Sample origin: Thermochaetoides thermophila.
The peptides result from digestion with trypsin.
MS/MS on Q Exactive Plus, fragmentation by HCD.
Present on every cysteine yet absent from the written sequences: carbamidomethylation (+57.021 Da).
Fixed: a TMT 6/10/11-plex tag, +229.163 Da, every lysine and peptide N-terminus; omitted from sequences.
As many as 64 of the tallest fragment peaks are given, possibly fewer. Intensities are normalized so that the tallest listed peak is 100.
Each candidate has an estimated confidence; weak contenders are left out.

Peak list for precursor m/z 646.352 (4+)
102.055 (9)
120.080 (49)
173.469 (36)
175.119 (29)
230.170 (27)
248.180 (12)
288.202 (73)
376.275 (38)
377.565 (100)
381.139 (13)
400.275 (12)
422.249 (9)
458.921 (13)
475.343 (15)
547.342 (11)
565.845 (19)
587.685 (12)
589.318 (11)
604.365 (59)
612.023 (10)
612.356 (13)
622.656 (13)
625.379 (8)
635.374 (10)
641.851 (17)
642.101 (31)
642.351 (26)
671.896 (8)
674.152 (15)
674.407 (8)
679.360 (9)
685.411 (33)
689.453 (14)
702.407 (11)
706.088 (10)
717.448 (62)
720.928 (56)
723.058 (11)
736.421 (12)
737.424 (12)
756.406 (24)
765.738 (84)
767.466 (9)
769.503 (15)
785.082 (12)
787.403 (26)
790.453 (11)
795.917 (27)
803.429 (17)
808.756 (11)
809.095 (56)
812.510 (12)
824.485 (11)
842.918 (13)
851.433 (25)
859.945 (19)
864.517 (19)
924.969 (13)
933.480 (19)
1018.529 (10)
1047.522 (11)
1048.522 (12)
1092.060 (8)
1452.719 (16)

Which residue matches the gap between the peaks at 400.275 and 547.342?
The peaks are 147.067 apart, matching phenylalanine (F) with residue mass 147.068.

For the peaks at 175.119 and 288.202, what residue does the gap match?
Observed difference: 113.083. Matching residue: leucine or isoleucine (L/I). Residue mass: 113.084.

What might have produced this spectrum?
GLFGLFQSEEDKRAEEIR, 99%

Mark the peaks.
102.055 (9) imm(E)
120.080 (49) imm(F)
173.469 (36) ?
175.119 (29) y1
230.170 (27) cleaved tag
248.180 (12) ?
288.202 (73) y2
376.275 (38) ?
377.565 (100) y7 3+
381.139 (13) ?
400.275 (12) b2
422.249 (9) ?
458.921 (13) y9 3+
475.343 (15) ?
547.342 (11) b3
565.845 (19) y7 2+
587.685 (12) ?
589.318 (11) ?
604.365 (59) b4
612.023 (10) ?
612.356 (13) ?
622.656 (13) y13 3+
625.379 (8) ?
635.374 (10) ?
641.851 (17) precursor-H2O 4+
642.101 (31) precursor-NH3 4+
642.351 (26) precursor-NH3 4+ iso1
671.896 (8) ?
674.152 (15) ?
674.407 (8) ?
679.360 (9) y15 3+
685.411 (33) ?
689.453 (14) a5
702.407 (11) ?
706.088 (10) ?
717.448 (62) b5
720.928 (56) ?
723.058 (11) ?
736.421 (12) ?
737.424 (12) ?
756.406 (24) ?
765.738 (84) b16 3+
767.466 (9) ?
769.503 (15) ?
785.082 (12) ?
787.403 (26) y11-NH3 2+
790.453 (11) ?
795.917 (27) y11 2+
803.429 (17) b17 3+
808.756 (11) ?
809.095 (56) ?
812.510 (12) ?
824.485 (11) ?
842.918 (13) ?
851.433 (25) y12-NH3 2+
859.945 (19) y12 2+
864.517 (19) b6
924.969 (13) y13-NH3 2+
933.480 (19) y13 2+
1018.529 (10) y15 2+
1047.522 (11) ?
1048.522 (12) ?
1092.060 (8) y16 2+
1452.719 (16) b11

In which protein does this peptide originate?
Oxidoreductase-like protein (CTHT_0016700, G0S2C0, Chaetomium thermophilum), residues 2 to 19.

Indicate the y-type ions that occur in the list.
y1, y2, y7, y9, y11, y12, y13, y15 and y16.

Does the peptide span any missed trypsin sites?
Missed after K12 and R13; count 2.

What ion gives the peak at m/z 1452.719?
The ion observed at m/z 1452.719 is b11. It represents the first 11 residues (GLFGLFQSEED), charge 1+.